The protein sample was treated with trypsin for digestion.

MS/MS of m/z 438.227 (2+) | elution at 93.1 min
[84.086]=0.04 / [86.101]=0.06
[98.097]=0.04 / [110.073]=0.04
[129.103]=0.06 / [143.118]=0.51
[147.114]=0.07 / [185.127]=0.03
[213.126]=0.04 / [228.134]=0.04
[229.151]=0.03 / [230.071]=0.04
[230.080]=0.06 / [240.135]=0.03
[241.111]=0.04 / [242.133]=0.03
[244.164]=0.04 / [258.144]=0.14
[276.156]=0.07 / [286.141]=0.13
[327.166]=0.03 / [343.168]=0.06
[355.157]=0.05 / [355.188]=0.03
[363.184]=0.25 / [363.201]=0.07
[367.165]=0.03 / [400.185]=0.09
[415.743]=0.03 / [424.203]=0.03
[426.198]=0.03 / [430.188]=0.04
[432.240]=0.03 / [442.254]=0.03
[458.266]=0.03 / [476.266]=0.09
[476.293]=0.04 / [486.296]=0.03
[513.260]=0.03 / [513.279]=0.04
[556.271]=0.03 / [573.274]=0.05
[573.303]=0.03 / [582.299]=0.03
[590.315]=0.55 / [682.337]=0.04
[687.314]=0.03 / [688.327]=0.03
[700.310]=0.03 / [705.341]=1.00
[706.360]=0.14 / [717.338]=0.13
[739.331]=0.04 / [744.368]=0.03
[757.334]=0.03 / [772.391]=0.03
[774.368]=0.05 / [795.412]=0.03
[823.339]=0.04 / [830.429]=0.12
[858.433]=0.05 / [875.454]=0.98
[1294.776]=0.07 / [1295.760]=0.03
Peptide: [Carbamidomethyl]-LDNLSEK
Posterior probability: 0.45
Other possibilities: [Carbamidomethyl]-IDNLSEK (0.45)
Mass alone cannot separate the I and L versions.
Interpreted peaks under the best match:
y6 705.341
parent 875.454
y5 590.315
a1 143.118
y3 363.184
a2 258.144
b2 286.141
b3 400.185
y4 476.266
y1 147.114
y2 276.156
y1-H2O 129.103
int NL 228.134
y6-NH3 688.327
b4 513.260
b5-H2O 582.299
y4-H2O 458.266